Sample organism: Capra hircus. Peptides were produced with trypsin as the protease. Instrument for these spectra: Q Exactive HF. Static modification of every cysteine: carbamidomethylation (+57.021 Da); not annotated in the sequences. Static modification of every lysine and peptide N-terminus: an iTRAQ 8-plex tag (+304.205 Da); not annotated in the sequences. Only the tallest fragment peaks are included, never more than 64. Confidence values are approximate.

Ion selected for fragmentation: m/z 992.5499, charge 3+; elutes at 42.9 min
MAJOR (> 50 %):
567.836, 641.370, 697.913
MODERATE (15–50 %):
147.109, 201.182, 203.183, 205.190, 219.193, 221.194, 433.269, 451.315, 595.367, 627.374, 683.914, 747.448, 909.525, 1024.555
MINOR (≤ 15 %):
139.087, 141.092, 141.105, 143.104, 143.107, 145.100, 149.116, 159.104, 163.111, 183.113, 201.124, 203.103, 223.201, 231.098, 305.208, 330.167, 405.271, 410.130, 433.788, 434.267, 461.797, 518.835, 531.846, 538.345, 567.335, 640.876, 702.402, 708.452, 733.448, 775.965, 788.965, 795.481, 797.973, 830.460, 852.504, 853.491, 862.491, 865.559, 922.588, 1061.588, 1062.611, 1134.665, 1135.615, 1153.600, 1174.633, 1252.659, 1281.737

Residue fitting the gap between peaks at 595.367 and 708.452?
Taking the difference yields 113.085, in agreement with leucine or isoleucine (L/I), residue mass 113.084.

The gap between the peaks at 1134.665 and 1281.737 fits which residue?
Measured gap 147.072 versus residue mass 147.068: a match to phenylalanine (F).

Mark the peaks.
451.315 -> y(1)+ +K; 538.345 -> y(2)+ +S; 595.367 -> y(3)+ +G; 708.452 -> y(4)+ +L; 795.481 -> y(5)+ +S; 852.504 -> y(6)+ +G; 909.525 -> y(7)+ +G; 1024.555 -> y(8)+ +N[Deamidated]; 1153.600 -> y(9)+ +E; 1252.659 -> y(10)+ +V; 433.269 -> b(1)+ +Q; 865.559 -> b(2)+ +K; 922.588 -> b(3)+ +G; 461.797 -> b(3)++; 1134.665 -> b(5)+ +PD; 567.836 -> b(5)++; 1281.737 -> b(6)+ +F; 641.370 -> b(6)++; 697.913 -> b(7)++ +L; 747.448 -> b(8)++ +V; 797.973 -> b(9)++ +T; 862.491 -> b(10)++ +E; 788.965 -> b(9)-H2O++; 853.491 -> b(10)-H2O++; 405.271 -> a(1)+; 183.113 -> VT-H2O internal; 201.124 -> VT internal; 203.103 -> TE-CO internal; 231.098 -> TE internal; 330.167 -> VTE internal; 702.402 -> KGPD internal

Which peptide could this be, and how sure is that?
#1 QKGPDFLVTEVEN[Deamidated]GGSLGSK | 0.99

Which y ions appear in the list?
y1, y2, y3, y4, y5, y6, y7, y8, y9 and y10.

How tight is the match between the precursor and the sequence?
The calculated m/z comes out at 992.5533, for an error of -3.4 ppm.

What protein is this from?
Pyruvate kinase (PKM, A0A452ET82), residues 187 to 206.